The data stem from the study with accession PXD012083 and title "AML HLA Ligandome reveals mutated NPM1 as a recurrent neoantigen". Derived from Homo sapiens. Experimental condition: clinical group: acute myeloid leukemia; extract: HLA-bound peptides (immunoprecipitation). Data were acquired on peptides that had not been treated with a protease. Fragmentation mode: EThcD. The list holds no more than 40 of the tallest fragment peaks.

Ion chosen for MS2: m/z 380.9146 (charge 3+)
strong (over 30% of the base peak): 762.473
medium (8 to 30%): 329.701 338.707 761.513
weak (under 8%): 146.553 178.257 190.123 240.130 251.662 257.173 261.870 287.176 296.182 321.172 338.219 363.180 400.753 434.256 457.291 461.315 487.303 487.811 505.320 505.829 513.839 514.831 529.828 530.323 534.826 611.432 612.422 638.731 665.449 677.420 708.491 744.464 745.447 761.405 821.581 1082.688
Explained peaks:
611.43  y5
708.49  z6
821.58  z7 +L
530.32  b4
505.32  b8^2
321.17  c2 +M(ox)R
434.26  c3 +L
400.75  c6^2 +LPR
457.29  c7^2 +L
513.84  c8^2 +L
Top candidate: M(ox)RLLPRLLL
Certainty: very likely
Modified residues: oxidation on M1; Precursor error: +0.6 ppm; Share of listed intensity explained: 14%; Bond coverage: 6 of 8; Taxon: Homo sapiens; Neutral mass: 1139.722 Da; Residues the ladder does not order: M1-R2, P5-R6